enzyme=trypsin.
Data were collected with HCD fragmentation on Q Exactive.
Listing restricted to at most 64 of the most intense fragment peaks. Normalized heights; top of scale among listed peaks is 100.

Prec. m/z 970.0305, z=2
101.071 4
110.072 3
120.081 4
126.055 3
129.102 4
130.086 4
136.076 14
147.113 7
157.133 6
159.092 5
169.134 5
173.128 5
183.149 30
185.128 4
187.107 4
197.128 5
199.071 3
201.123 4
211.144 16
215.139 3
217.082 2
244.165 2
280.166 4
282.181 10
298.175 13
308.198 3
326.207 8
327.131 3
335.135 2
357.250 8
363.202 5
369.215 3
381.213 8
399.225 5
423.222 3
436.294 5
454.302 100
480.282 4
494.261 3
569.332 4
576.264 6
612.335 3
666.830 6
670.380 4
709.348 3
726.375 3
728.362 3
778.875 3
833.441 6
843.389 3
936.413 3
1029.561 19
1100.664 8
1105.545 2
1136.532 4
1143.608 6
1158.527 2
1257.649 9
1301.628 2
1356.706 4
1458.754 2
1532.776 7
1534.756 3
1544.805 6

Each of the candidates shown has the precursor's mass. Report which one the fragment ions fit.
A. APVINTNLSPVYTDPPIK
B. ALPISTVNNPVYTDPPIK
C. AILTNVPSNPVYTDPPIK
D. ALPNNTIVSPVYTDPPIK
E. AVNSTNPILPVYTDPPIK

Option B, ALPISTVNNPVYTDPPIK. b and y ion matches: 7 for A, 13 for B, 9 for C, 9 for D and 7 for E.

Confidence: 0.99
Assigned peaks: y(1) at 147.113, y(3) at 357.250, y(4) at 454.302, y(5) at 569.332, y(6) at 670.380, y(7) at 833.441, y(9) at 1029.561, y(10) at 1143.608, y(11) at 1257.649, y(12) at 1356.706, y(14) at 1544.805, b(2) at 185.128, b(3) at 282.181, y(1)-H2O at 129.102, y(1)-NH3 at 130.086, y(4)-H2O at 436.294, a(2) at 157.133, int. PV-CO at 169.134, int. IS-CO at 173.128, int. LP-CO at 183.149, int. PV at 197.128, int. TD-H2O at 199.071, int. IS at 201.123, int. LP at 211.144, int. TD at 217.082, int. PIS-H2O at 280.166, int. PIS at 298.175, int. PPI at 308.198, int. PIST at 399.225, int. DPPI at 423.222, int. PVYTD at 576.264, int. PISTVN at 612.335, imm. Y at 136.076